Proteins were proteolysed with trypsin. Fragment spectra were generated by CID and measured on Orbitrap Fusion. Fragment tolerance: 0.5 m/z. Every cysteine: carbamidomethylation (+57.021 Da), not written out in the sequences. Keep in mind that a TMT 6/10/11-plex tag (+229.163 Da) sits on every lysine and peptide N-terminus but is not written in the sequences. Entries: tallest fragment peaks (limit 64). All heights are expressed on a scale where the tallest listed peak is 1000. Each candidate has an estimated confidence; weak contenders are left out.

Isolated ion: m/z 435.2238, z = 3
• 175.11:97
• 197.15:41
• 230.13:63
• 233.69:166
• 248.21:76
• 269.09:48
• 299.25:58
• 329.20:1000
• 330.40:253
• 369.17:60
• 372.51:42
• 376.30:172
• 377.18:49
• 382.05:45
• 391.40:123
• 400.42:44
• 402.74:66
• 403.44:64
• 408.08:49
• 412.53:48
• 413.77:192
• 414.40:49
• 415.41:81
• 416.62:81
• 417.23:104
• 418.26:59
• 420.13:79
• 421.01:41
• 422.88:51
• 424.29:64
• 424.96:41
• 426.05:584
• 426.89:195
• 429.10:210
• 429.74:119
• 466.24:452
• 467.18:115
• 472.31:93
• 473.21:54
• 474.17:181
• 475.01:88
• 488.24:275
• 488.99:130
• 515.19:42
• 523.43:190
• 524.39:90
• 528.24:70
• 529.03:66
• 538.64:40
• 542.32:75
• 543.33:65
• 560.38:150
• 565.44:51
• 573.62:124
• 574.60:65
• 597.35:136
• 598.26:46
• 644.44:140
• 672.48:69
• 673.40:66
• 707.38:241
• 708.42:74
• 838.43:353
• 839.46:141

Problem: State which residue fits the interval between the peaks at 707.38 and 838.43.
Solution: The distance between the peaks is 131.05, which fits the residue mass of methionine (M), 131.04.

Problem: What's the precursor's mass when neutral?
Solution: M = (m/z − 1.00728) × 3 = 1302.650 Da.

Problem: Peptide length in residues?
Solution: 9 residues in total.

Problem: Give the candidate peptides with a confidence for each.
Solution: GWSFMHPGR
Chance of being right: 0.99

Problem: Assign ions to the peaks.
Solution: 175.11 = y1; 329.20 = y3; 466.24 = y4; 233.69 = y4++; 597.35 = y5; 299.25 = y5++; 560.38 = b3; 707.38 = b4; 838.43 = b5; 488.24 = b6++; 565.44 = b8++; 542.32 = b3-H2O; 467.18 = y4 M+1; 598.26 = y5 M+1; 708.42 = b4 M+1; 839.46 = b5 M+1

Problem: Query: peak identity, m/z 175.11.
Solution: You are looking at y1 at m/z 175.11, which corresponds to the last residue (R), charge 1+.

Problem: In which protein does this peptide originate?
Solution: Procollagen-lysine,2-oxoglutarate 5-dioxygenase 2 (PLOD2, O00469), residues 705 to 713.

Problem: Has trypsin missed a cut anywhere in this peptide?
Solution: No.

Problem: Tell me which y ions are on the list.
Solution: y1, y3, y4 and y5.